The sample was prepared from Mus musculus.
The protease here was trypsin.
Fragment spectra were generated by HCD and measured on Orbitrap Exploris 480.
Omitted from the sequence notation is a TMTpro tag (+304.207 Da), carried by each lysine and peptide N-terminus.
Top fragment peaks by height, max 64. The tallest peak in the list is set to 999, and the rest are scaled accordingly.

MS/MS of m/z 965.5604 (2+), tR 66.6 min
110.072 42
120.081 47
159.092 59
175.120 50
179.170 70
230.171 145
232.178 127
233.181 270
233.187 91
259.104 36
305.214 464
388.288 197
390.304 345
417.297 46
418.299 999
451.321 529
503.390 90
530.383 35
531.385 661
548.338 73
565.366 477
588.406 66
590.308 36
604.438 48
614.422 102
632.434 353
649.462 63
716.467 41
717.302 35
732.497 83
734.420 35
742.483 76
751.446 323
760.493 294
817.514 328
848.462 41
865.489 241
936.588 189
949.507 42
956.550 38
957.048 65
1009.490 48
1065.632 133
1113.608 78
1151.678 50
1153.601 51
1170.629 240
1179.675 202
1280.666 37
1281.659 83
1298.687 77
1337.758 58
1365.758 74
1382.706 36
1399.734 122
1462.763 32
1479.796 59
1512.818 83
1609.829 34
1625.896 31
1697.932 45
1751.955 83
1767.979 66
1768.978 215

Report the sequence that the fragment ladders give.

The precursor is at m/z 965.5604, its charge is 2+, and its neutral mass is 1929.106 Da.

y-ion series, C-terminus onward, starting at 19.018 (water plus a proton):
y1 451.321: +432.303 = K(+304.21)
y2 565.366: +114.045 = N
y3 751.446: +186.080 = W
y4 865.489: +114.043 = N
y6 1113.608: +248.119 = possibly F + T (order not shown)
y7 1170.629: +57.021 = G
y8 1298.687: +128.058 = Q
y9 1399.734: +101.047 = T
y10 1512.818: +113.084 = L/I
From the last y ion to the intact peptide (MH+): 417.30 = L/I with the terminal +304.21

Starting from a proton (1.007), the b series reads from the N-terminus:
b1 418.299: +417.292 = L/I with the terminal +304.21
b2 531.385: +113.086 = L/I
b3 632.434: +101.049 = T
b4 760.493: +128.059 = Q
b5 817.514: +57.021 = G
b7 1065.632: +248.118 = possibly F + T (order not shown)
b8 1179.675: +114.043 = N
b9 1365.758: +186.083 = W
b10 1479.796: +114.038 = N
MH+ minus water minus the last b ion: 432.31 = K(+304.21)

These steps get as far as LLTQG{248.118}NWNK, leaving the gaps open. L = Leu or Ile.

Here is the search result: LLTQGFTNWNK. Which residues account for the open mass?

248.118 Da is FT, whose residues add up to 248.116.
Calculated mass 1929.097 Da; observed 1929.106 Da.

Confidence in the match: very high, 99%
Fragment annotation: 418.30 is b1, 531.39 is b2, 451.32 is y1, 565.37 is y2, 305.21 is whole tag, 632.43 is b3, 390.30 is a1, 817.51 is b5, 751.45 is y3, 760.49 is b4, 865.49 is y4, 1170.63 is y7, 1179.68 is b8, 1065.63 is b7, 1399.73 is y9, 614.42 is b3-H2O, 503.39 is a2, 1512.82 is y10, 1281.66 is y8-NH3, 732.50 is a4, 1113.61 is y6, 1298.69 is y8, 742.48 is b4-H2O, 1365.76 is b9, 548.34 is y2-NH3, 957.05 is p-NH3++, 1479.80 is b10, 159.09 is immonium W, 1337.76 is a9, 1153.60 is y7-NH3, 1151.68 is a8, 604.44 is a3, 120.08 is immonium F, 949.51 is y5-NH3, 848.46 is y4-NH3, 956.55 is p-H2O++, 1280.67 is y8-H2O, 1382.71 is y9-NH3, 734.42 is y3-NH3, 1462.76 is b10-NH3